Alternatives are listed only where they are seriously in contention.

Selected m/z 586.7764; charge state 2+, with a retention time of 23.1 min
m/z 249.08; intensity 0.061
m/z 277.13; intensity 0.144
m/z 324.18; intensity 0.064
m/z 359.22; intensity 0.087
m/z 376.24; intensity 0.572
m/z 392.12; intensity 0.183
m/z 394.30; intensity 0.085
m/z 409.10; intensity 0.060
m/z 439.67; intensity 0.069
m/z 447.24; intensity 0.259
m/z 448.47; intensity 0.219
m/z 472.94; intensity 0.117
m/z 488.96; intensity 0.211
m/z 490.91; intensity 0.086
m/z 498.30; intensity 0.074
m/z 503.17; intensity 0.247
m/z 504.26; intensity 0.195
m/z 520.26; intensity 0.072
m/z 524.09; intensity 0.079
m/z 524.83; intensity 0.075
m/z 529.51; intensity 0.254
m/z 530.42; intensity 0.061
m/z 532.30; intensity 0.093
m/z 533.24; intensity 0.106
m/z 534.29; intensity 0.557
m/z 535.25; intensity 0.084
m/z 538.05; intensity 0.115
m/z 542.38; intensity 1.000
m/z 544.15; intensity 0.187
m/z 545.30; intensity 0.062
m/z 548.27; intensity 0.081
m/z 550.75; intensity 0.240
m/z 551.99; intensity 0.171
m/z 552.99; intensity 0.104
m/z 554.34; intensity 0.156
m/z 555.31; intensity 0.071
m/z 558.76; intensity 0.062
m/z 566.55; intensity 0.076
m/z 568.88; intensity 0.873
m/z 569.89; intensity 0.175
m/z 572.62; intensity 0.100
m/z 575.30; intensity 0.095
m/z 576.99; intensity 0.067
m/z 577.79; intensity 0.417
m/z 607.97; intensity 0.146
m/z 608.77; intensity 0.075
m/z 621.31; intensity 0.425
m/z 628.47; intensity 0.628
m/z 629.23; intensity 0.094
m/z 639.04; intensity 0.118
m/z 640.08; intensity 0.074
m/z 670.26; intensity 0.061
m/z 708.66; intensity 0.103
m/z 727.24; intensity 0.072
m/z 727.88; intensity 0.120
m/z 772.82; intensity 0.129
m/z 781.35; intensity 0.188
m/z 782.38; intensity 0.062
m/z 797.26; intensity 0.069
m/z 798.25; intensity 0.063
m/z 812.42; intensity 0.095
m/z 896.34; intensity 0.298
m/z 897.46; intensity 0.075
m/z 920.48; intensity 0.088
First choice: FEDC[Carbamidomethyl]SSAK[TMT6plex] (near certain)
Formula: C46[13C]4H78N11[15N]O18S
Calculated mass: 1171.5382 Da
Share of listed intensity explained: 34%
Bonds covered: 6 of 7
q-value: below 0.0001
Protein match: ATP-dependent RNA helicase DHX15 (DHX15, O43143)
Order not shown by the fragments: F1-E2
Fragment assignments:
m/z 249.08; intensity 0.061; ion a2
m/z 277.13; intensity 0.144; ion b2
m/z 324.18; intensity 0.064; ion unassigned
m/z 359.22; intensity 0.087; ion y1-NH3
m/z 376.24; intensity 0.572; ion y1
m/z 392.12; intensity 0.183; ion b3
m/z 394.30; intensity 0.085; ion unassigned
m/z 409.10; intensity 0.060; ion unassigned
m/z 439.67; intensity 0.069; ion y6-H2O++
m/z 447.24; intensity 0.259; ion y2
m/z 448.47; intensity 0.219; ion unassigned
m/z 472.94; intensity 0.117; ion unassigned
m/z 488.96; intensity 0.211; ion unassigned
m/z 490.91; intensity 0.086; ion unassigned
m/z 498.30; intensity 0.074; ion unassigned
m/z 503.17; intensity 0.247; ion unassigned
m/z 504.26; intensity 0.195; ion unassigned
m/z 520.26; intensity 0.072; ion unassigned
m/z 524.09; intensity 0.079; ion a4
m/z 524.83; intensity 0.075; ion unassigned
m/z 529.51; intensity 0.254; ion unassigned
m/z 530.42; intensity 0.061; ion unassigned
m/z 532.30; intensity 0.093; ion unassigned
m/z 533.24; intensity 0.106; ion unassigned
m/z 534.29; intensity 0.557; ion y3
m/z 535.25; intensity 0.084; ion y3 isotope
m/z 538.05; intensity 0.115; ion unassigned
m/z 542.38; intensity 1.000; ion unassigned
m/z 544.15; intensity 0.187; ion unassigned
m/z 545.30; intensity 0.062; ion unassigned
m/z 548.27; intensity 0.081; ion unassigned
m/z 550.75; intensity 0.240; ion unassigned
m/z 551.99; intensity 0.171; ion unassigned
m/z 552.99; intensity 0.104; ion unassigned
m/z 554.34; intensity 0.156; ion unassigned
m/z 555.31; intensity 0.071; ion unassigned
m/z 558.76; intensity 0.062; ion unassigned
m/z 566.55; intensity 0.076; ion unassigned
m/z 568.88; intensity 0.873; ion unassigned
m/z 569.89; intensity 0.175; ion unassigned
m/z 572.62; intensity 0.100; ion unassigned
m/z 575.30; intensity 0.095; ion unassigned
m/z 576.99; intensity 0.067; ion unassigned
m/z 577.79; intensity 0.417; ion precursor-H2O++
m/z 607.97; intensity 0.146; ion unassigned
m/z 608.77; intensity 0.075; ion unassigned
m/z 621.31; intensity 0.425; ion y4
m/z 628.47; intensity 0.628; ion unassigned
m/z 629.23; intensity 0.094; ion unassigned
m/z 639.04; intensity 0.118; ion b5
m/z 640.08; intensity 0.074; ion unassigned
m/z 670.26; intensity 0.061; ion unassigned
m/z 708.66; intensity 0.103; ion unassigned
m/z 727.24; intensity 0.072; ion unassigned
m/z 727.88; intensity 0.120; ion unassigned
m/z 772.82; intensity 0.129; ion unassigned
m/z 781.35; intensity 0.188; ion y5
m/z 782.38; intensity 0.062; ion y5 isotope
m/z 797.26; intensity 0.069; ion b7
m/z 798.25; intensity 0.063; ion unassigned
m/z 812.42; intensity 0.095; ion unassigned
m/z 896.34; intensity 0.298; ion y6
m/z 897.46; intensity 0.075; ion y6 isotope
m/z 920.48; intensity 0.088; ion unassigned

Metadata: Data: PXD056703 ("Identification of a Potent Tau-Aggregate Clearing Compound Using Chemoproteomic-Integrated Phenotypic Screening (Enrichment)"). The specimen is from Homo sapiens. Experimental condition: strain: SH-SY5Y; material: cell lysate; extract: streptavidin enrichment of probe-labelled proteins. Digestion protease: trypsin. The instrument in this experiment was Orbitrap Fusion Lumos; ions were fragmented by CID. The fragment scans are low resolution (about ±0.5 m/z).